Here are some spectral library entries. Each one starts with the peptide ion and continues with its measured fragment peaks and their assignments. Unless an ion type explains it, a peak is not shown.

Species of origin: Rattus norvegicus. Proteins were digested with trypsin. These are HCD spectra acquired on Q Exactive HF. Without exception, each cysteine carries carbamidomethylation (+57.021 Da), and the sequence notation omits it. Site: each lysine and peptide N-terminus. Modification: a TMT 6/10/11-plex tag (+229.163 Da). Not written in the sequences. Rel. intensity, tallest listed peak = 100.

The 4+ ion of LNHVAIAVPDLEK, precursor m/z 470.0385
102.056 ... 9 (immonium E),
110.072 ... 5 (immonium H),
185.092 ... 8 (internal PD-CO),
185.129 ... 4 (internal AI),
213.087 ... 34 (internal PD),
230.171 ... 12 (intact tag),
244.158 ... 8 (y2-H2O++),
256.166 ... 4 (internal AIA),
297.682 ... 21 (b3++),
326.171 ... 4 (internal PDL),
347.216 ... 40 (b4++),
376.276 ... 81 (y1),
382.735 ... 100 (b5++),
415.744 ... 5 (y5++),
439.278 ... 58 (b6++),
457.298 ... 5 (b2),
474.796 ... 71 (b7++),
487.310 ... 12 (y2-H2O),
505.319 ... 68 (y2),
524.329 ... 7 (b8++),
594.358 ... 23 (b3),
618.405 ... 20 (y3),
693.426 ... 7 (b4),
733.432 ... 14 (y4),
764.465 ... 7 (b5),
830.487 ... 3 (y5),
948.586 ... 6 (b7)
Estimated confidence: near certain, 99%

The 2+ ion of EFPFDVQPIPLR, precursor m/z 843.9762
120.081 ... 18 (immonium F),
175.119 ... 44 (y1),
183.149 ... 15 (internal PI-CO),
211.144 ... 15 (internal PI),
230.171 ... 68 (intact tag),
331.217 ... 27 (a1),
359.213 ... 100 (b1),
368.229 ... 40 (y3-NH3),
385.256 ... 29 (y3),
478.288 ... 24 (a2),
506.282 ... 73 (b2),
595.391 ... 21 (y5),
822.522 ... 99 (y7),
834.966 ... 12 (precursor-H2O++),
865.431 ... 89 (b5),
964.490 ... 15 (b6),
1092.560 ... 35 (b7),
1181.670 ... 68 (y10),
1302.691 ... 16 (b9),
1328.738 ... 29 (y11)
Estimated confidence: near certain, 99%

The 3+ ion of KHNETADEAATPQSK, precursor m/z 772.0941
226.118 ... 4 (internal PQ),
230.170 ... 10 (intact tag),
336.199 ... 4 (y4-NH3++),
344.714 ... 19 (y4++),
362.746 ... 4 (b2++),
376.275 ... 7 (y1),
395.236 ... 5 (y5++),
463.306 ... 14 (y2),
484.294 ... 5 (b4++),
534.813 ... 6 (b5++),
570.336 ... 5 (b6++),
591.366 ... 8 (y3),
627.845 ... 36 (b7++),
688.421 ... 100 (y4),
692.370 ... 30 (b8++),
727.885 ... 28 (b9++),
763.406 ... 32 (b10++),
766.084 ... 8 (precursor-H2O+++),
789.465 ... 24 (y5),
804.931 ... 15 (b11-H2O++),
813.934 ... 19 (b11++),
860.509 ... 16 (y6),
931.532 ... 9 (y7),
1060.585 ... 6 (y8),
1175.601 ... 5 (y9),
1608.844 ... 4 (b11-H2O)
Estimated confidence: near certain, 99%

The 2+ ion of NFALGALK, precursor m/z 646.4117
120.081 ... 19 (immonium F),
230.171 ... 100 (intact tag),
344.211 ... 13 (b1),
376.276 ... 87 (y1),
489.360 ... 11 (y2),
491.273 ... 11 (b2),
560.397 ... 5 (y3),
562.323 ... 12 (b3),
617.423 ... 13 (y4),
637.896 ... 8 (precursor-NH3++),
675.398 ... 7 (b4),
730.500 ... 9 (y5),
732.417 ... 6 (b5),
801.534 ... 7 (y6),
803.460 ... 7 (b6)
Estimated confidence: near certain, 99%